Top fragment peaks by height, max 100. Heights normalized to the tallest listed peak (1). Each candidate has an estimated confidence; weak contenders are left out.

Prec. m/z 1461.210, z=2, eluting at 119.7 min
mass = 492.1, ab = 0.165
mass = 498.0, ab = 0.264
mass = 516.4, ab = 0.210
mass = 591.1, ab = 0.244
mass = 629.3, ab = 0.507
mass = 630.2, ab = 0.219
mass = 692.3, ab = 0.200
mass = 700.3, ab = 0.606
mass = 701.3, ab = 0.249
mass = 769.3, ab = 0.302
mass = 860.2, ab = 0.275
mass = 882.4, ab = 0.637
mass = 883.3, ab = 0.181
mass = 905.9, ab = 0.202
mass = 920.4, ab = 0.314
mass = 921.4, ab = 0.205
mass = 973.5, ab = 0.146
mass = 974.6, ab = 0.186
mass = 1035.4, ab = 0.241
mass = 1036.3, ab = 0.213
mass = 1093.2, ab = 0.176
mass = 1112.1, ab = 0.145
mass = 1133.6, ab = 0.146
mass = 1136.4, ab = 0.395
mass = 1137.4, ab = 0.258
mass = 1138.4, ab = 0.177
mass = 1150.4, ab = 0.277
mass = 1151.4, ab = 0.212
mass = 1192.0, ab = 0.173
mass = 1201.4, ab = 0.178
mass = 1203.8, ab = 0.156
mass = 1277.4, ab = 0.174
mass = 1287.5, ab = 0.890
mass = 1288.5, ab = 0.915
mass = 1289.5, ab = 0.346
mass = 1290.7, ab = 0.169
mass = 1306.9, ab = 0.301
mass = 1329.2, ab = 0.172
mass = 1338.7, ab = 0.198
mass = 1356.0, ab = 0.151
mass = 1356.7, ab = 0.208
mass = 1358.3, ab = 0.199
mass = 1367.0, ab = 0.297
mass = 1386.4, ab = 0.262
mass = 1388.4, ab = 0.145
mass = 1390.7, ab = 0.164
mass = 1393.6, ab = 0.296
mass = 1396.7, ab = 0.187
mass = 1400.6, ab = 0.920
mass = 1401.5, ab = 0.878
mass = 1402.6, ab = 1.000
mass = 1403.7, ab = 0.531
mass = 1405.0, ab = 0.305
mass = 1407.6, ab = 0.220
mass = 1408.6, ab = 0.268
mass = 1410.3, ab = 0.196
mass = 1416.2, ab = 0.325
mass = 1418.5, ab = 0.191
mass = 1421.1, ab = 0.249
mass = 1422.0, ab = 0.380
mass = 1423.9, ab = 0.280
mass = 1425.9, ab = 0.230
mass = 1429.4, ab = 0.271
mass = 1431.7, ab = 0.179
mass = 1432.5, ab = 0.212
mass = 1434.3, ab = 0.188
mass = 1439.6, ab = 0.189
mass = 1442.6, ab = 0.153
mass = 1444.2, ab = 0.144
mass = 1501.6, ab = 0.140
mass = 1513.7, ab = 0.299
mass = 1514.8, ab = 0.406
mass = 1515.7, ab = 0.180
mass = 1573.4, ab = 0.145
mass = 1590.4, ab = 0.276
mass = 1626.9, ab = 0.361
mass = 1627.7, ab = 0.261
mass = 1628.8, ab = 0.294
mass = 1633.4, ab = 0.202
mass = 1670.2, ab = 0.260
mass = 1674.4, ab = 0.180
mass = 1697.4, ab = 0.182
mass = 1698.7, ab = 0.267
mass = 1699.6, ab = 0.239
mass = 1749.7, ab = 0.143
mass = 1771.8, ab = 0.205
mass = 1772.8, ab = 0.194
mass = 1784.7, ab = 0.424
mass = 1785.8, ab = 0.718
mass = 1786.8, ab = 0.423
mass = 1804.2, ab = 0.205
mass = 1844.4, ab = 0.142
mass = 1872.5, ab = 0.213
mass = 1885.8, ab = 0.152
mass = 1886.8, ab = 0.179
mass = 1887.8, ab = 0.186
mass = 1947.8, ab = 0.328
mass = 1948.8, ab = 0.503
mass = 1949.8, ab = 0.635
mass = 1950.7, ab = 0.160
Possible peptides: {"[Carbamyl]-ASVSELAC[Carbamidomethyl]IYSALILHDDEVTVTEDK": "favoured"}
Measured neutral mass: 2920.405 Da
Matched peaks: y4+ (492.1) | y5+ (591.1) | y6+ (692.3) | y8+ (920.4) | y8+ isotope (921.4) | b9+ or y17++ (974.6) | y9+ (1035.4) | y10+ (1150.4) | y10+ isotope (1151.4) | b12-H2O+ (1277.4) | y11+ (1287.5) | b13-H2O+ (1390.7) | y12+ (1400.6) | y12+ isotope (1401.5) | b13+ (1408.6) | y13+ (1513.7) | y14+ (1626.9) | b16+ (1771.8) | b16+ isotope (1772.8) | y16+ (1784.7) | y17+ (1947.8)

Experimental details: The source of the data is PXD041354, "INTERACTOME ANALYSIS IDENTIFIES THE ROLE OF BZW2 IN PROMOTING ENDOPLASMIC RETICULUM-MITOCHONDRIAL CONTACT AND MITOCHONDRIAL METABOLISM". The sample material stems from Homo sapiens. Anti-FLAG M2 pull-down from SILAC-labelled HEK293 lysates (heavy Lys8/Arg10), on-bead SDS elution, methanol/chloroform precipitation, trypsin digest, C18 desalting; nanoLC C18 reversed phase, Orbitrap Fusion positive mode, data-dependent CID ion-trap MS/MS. The sample: strain: HEK293; material: cells; genotype: stable BZW2 expression; extract: anti-FLAG immunoprecipitation. The protease here was trypsin. Which instrument and fragmentation? Orbitrap Fusion and CID. Fragment m/z values are accurate only to about 0.5.